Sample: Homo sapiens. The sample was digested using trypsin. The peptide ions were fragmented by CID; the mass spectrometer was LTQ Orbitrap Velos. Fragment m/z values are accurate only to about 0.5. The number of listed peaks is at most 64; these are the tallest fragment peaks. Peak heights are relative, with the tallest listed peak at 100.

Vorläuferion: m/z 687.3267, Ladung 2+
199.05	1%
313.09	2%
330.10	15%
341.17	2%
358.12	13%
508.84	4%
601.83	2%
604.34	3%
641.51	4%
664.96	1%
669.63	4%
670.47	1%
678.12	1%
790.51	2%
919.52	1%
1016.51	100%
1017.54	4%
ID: [+57.0215]-NWPESVYFFK (confidence 0.80)
Ions assigned: 604.34 y4, 919.52 y7 +ESV, 1016.51 y8 +P, 508.84 y8²⁺, 601.83 y9²⁺ +W, 358.12 b2 +[+57.0215]-NW, 341.17 b2-NH3, 330.10 a2, 1017.54 y8 isotope